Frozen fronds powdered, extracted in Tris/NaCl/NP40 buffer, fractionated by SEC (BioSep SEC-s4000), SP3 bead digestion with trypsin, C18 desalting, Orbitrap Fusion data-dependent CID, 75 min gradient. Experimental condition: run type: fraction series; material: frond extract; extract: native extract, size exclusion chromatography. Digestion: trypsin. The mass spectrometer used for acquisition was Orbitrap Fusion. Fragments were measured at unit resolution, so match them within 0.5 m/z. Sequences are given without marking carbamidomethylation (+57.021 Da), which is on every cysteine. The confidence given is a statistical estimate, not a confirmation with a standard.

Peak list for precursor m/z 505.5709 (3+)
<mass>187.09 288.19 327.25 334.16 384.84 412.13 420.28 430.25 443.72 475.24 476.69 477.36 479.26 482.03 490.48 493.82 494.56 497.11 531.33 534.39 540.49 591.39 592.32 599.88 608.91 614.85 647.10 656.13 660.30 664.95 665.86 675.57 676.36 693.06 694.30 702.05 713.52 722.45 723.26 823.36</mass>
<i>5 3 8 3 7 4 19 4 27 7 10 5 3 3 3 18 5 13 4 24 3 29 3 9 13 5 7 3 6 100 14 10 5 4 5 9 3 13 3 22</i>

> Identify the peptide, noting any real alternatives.
ADFNDLADLHNNR
Match probability: 0.99
Runners-up: -

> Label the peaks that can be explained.
| m/z | ion |
|---|---|
| 187.09 | b2 |
| 327.25 | y5 2+ |
| 334.16 | b3 |
| 384.84 | y6 2+ |
| 420.28 | y7 2+ or a4 |
| 430.25 | b4-H2O |
| 443.72 | y11 3+ |
| 476.69 | y8 2+ |
| 479.26 | b9-H2O 2+ |
| 534.39 | y9 2+ |
| 591.39 | y10 2+ |
| 664.95 | y11 2+ |
| 722.45 | y12 2+ |

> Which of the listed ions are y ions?
y5, y6, y8, y9, y10, y11 and y12.

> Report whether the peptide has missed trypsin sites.
None.